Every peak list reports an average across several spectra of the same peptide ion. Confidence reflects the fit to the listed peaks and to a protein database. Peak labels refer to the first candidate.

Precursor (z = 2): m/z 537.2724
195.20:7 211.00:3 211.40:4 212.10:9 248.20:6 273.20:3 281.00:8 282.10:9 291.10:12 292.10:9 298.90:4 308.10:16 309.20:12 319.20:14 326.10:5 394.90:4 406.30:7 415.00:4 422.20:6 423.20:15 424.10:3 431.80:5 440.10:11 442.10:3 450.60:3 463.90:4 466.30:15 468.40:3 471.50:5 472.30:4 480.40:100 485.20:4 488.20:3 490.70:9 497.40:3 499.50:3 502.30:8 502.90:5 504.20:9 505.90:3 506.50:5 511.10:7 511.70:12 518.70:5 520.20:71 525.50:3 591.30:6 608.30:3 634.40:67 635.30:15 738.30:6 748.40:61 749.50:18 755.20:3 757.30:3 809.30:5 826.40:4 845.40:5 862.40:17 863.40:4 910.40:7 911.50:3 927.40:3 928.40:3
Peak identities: y2 +TK = 248.20, y3 +A = 319.20, y4 +F = 466.30, y6 +PA = 634.40, y7 +N = 748.40, y8 +N = 862.40, y9++ +P = 480.40, b2 +NP = 212.10, b3 +N = 326.10, b4 +N = 440.10, b6 +PA = 608.30, b8 +FA = 826.40, b9 +T = 927.40, y8-NH3 = 845.40, b2-NH3 = 195.20, b3-H2O = 308.10, b4-H2O = 422.20, b4-NH3 = 423.20, b5-NH3 = 520.20, b6-NH3 = 591.30, b7-NH3 = 738.30, b8-NH3 = 809.30, b9-NH3 = 910.40, b4-NH3 isotope = 424.10, y6 isotope = 635.30, y7 isotope = 749.50, y8 isotope = 863.40, b9-NH3 isotope = 911.50
Top candidate: NPNNPAFATK
ID confidence: 99%
Modifications: none
Calculated monoisotopic mass: 1072.5302 Da
Matched intensity: 72%
Taxon: Schizosaccharomyces pombe

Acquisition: The sample analysed here came from Schizosaccharomyces pombe. Fragmentation: CID. The fragment scans are low resolution (about ±0.5 m/z).